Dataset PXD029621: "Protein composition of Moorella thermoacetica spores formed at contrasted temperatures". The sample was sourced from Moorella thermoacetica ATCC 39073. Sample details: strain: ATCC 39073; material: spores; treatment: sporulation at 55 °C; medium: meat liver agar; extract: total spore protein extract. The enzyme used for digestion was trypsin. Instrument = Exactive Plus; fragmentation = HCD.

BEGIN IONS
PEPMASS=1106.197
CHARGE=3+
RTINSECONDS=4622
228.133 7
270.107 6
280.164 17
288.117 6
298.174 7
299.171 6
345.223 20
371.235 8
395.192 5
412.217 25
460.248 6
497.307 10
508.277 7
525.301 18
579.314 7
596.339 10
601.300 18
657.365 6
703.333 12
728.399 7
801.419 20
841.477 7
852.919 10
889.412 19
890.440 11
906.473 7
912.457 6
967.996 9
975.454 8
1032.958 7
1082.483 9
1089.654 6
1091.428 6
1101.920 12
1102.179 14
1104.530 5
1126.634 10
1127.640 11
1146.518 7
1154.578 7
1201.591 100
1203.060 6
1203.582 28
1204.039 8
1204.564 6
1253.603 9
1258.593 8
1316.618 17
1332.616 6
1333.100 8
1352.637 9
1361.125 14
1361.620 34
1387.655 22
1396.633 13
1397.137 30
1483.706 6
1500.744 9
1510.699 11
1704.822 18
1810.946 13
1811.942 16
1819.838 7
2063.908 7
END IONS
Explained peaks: internal-NL (228.133) | b3-H2O (280.164) | b3 (298.174) | internal-NLA (299.171) | y3 (345.223) | b4-NH3 (395.192) | b4 (412.217) | y4 (460.248) | a5 (497.307) | b5-NH3 (508.277) | b5 (525.301) | b6-NH3 (579.314) | b6 (596.339) | y10++ (601.300) | y6 (703.333) | y15++ (852.919) | y7 (889.412) | b9 (912.457) | y9 (1104.530) | y20++ (1146.518) | b11 (1154.578) | y10 (1201.591) | y21++ (1203.060) | y11 (1316.618) | y23++ (1332.616) | y24++ (1361.125) | y24++ isotope (1361.620) | y12 (1387.655) | y25++ (1396.633) | y25++ isotope (1397.137) | y13-NH3 (1483.706) | y13 (1500.744) | y15 (1704.822) | y16 (1819.838) | y18 (2063.908)
Rank 1: PTVNLAGMQLEVDEDGFIADPSKWNEDVAR
How sure: near certain
Lower-ranked matches: n/a
PTMs: none
Share of listed intensity explained: 65%
Cleavages seen: 20 of 29
Protein match: DsrC-like protein (Moth_1632, Q2RI05)
Residues: 2-31
Protein's organism: Moorella thermoacetica
Precursor neutral mass: 3315.569 Da
Residues whose order the peaks leave open: P1-V3, M8-Q9, D13-E14, G16-F17, S22-K23, N25-E26, V28-R30